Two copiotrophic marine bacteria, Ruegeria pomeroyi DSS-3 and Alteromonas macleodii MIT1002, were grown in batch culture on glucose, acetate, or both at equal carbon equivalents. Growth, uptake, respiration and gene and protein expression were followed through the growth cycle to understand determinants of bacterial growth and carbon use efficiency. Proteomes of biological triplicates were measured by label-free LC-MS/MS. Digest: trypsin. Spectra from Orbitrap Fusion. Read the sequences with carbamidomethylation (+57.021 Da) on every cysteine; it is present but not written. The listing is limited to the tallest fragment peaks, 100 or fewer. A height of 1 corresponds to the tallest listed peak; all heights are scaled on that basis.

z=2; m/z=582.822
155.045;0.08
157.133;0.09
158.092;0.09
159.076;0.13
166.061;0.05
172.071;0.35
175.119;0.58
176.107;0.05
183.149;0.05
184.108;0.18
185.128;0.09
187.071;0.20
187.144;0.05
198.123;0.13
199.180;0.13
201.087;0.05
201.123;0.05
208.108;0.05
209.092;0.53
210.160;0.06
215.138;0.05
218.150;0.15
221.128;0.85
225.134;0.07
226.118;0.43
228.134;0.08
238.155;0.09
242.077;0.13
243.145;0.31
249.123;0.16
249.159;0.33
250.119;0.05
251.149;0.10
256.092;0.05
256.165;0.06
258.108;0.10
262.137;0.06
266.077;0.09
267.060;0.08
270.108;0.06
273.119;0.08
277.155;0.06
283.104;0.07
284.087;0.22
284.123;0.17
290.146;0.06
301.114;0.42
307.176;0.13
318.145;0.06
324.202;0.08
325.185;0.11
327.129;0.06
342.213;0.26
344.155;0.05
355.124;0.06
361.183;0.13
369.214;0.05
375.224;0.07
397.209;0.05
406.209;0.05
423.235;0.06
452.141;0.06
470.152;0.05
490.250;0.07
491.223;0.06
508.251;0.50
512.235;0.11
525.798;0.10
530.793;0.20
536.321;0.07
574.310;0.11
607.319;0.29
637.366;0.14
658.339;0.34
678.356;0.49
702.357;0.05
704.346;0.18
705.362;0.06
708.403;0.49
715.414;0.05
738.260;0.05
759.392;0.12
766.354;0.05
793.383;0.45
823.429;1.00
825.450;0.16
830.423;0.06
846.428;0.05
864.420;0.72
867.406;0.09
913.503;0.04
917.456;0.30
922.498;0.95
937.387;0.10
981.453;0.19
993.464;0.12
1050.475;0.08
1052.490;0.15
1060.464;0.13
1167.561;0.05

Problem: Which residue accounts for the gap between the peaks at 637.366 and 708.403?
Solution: The spacing comes out at 71.037. That corresponds to alanine (A), residue mass 71.037.

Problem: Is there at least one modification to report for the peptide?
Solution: No, nothing to report.

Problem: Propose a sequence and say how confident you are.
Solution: NKVDATLTFR (near certain, 99%)

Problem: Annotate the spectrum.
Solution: y7 (823.43), y8 (922.50), y1 (175.12), y6 (708.40), b2-NH3 (226.12), b2 (243.15), b3 (342.21), b8-H2O (825.45), y5 (637.37), b3-NH3 (325.19), p-NH3^2 (574.31), y9^2 (525.80), y1-NH3 (158.09), b3-H2O (324.20), b2-H2O (225.13), y4 (536.32), y3 (423.24), y3-NH3 (406.21)
Likely co-fragmented peptide: TFSATPADIDK [z=2] - b2 (249.12), y2 (262.14), y3 (375.22), y4 (490.25), y6 (658.34), y7 (759.39), y8 (830.42), y9 (917.46)